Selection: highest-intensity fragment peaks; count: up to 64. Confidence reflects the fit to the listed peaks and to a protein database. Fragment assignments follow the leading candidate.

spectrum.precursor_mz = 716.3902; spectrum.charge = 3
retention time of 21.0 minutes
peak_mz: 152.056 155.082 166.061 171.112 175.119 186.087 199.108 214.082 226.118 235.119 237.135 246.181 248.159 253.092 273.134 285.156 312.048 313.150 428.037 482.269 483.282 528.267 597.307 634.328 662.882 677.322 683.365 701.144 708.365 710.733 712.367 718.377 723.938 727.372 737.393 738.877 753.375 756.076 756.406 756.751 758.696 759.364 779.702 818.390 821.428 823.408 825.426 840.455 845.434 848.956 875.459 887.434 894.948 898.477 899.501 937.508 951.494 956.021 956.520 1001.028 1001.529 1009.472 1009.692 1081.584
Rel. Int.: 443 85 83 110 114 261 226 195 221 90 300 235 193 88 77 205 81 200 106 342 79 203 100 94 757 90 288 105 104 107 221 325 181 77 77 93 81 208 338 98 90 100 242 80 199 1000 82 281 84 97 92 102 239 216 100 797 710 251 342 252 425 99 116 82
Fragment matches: 246.181 [y_2]; 662.882 [y_12 2+]; 956.021 [y_17 2+]; 683.365 [y_18 3+]; 237.135 [b_2]; 226.118 [b_4 2+]; 823.408 [b_7]; 894.948 [b_16 2+]; 951.494 [b_17 2+]; 1001.028 [b_18 2+]; 840.455 [y_15-NH3 2+]; 956.520 [y_17 2+ 13C]; 1001.529 [b_18 2+ 13C]
Leading candidate: VHDVTRDPNGVERELALVK (prob. 90%)
Chemical formula: C92H155N29O30; Precursor mass error: -0.3 ppm; Organism: Caulobacter vibrioides; Residues the ladder does not order: D3-V4, T5-D7, P8-A16

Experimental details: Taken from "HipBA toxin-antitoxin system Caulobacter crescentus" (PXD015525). organism=Caulobacter vibrioides NA1000. The peptides result from digestion with trypsin. Run on Q Exactive, fragmented with HCD.